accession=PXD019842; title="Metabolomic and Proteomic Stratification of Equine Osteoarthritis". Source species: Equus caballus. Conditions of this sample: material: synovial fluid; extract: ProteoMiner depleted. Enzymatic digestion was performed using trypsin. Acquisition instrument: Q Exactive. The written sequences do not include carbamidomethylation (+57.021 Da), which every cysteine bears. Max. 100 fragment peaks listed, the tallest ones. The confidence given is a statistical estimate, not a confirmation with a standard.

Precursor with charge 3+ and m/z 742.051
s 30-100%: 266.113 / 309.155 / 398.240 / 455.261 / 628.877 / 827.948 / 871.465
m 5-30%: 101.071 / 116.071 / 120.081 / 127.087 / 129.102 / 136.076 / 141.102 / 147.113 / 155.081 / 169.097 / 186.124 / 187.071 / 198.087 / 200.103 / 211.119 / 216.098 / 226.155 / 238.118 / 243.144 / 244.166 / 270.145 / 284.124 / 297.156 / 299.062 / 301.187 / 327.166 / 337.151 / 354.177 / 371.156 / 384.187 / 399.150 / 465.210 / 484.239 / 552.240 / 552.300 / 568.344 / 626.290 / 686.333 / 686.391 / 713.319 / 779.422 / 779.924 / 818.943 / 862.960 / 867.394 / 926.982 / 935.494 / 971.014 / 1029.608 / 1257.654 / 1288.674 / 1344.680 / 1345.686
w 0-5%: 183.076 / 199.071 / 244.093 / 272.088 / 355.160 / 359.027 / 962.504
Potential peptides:
1. EGPAQSPGEDARPGPPLLGPGPK - 0.99
PTMs: none
Theoretical neutral mass: 2223.1284 Da
Bond coverage: 15 of 22
Protein's organism: Equus caballus
Measured neutral mass: 2223.131 Da
Matched peaks: 101.07 = imm(Q) | 127.09 = int GP-CO | 129.10 = y1-H2O | 141.10 = int PA-CO | 147.11 = y1 | 155.08 = int GP | 169.10 = int PA | 187.07 = b2 | 198.09 = int QS-H2O | 200.10 = int AQ | 216.10 = int QS | 226.16 = y2-H2O | 244.17 = y2 | 266.11 = b3-H2O | 284.12 = b3 | 297.16 = int PAQ | 301.19 = y3 | 309.16 = int GPGP | 327.17 = a4 | 337.15 = b4-H2O | 354.18 = int GPAQ | 355.16 = b4 | 371.16 = int SPGE | 384.19 = int PAQS | 398.24 = y4 | 399.15 = int PGED | 455.26 = y5 | 465.21 = b5-H2O | 552.24 = b6-H2O | 568.34 = y6 | 626.29 = int PGEDAR | 628.88 = y13++ | 686.39 = y14++ | 779.42 = y16++ | 779.92 = y16++ isotope | 818.94 = y17-H2O++ | 827.95 = y17++ | 862.96 = y18-NH3++ | 871.47 = y18++ | 926.98 = y19-NH3++ | 935.49 = y19++ | 962.50 = y20-NH3++ | 971.01 = y20++ | 1029.61 = y11